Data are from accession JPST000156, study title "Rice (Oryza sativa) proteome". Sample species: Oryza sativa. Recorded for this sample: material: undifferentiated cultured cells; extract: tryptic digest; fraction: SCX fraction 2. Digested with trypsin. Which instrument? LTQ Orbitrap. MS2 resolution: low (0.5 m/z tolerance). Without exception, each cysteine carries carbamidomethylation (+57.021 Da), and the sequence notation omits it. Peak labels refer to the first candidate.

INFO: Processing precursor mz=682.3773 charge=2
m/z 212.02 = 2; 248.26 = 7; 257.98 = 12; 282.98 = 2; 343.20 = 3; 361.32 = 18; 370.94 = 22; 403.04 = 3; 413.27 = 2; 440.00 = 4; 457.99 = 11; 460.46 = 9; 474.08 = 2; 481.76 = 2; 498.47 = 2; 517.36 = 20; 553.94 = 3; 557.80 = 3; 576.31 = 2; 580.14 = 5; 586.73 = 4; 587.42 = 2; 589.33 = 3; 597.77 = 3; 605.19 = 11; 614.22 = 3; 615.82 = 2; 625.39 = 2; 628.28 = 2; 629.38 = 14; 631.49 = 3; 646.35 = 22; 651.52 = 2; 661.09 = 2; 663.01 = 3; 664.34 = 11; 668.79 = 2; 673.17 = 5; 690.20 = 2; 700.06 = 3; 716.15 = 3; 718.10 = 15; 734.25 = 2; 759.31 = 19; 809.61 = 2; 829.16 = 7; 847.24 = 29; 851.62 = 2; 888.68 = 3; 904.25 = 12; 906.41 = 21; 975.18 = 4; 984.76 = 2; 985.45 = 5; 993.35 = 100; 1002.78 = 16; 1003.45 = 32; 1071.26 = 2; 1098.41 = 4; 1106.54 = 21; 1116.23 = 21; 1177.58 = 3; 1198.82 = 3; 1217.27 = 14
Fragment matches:
mz,ion
257.98,b3
361.32,y3
370.94,b4
440.00,b5-H2O
457.99,b5
460.46,y4
517.36,y5
553.94,y10 2+
589.33,y11 2+
605.19,b6
628.28,y6-H2O
629.38,y6-NH3
646.35,y6
718.10,b7
759.31,y7
829.16,b8-H2O
847.24,b8
904.25,b9
906.41,y8
985.45,b10-H2O
993.35,y9
1003.45,b10
1098.41,b11-H2O
1106.54,y10
1116.23,b11
1177.58,y11
First choice: DAAISFLEGVITK
Confidence: 99%
Close rivals: nothing close
Molecular formula: C62H102N14O20; Monoisotopic mass: 1362.7395 Da; Error: +0.4 ppm; Matched intensity: 76%; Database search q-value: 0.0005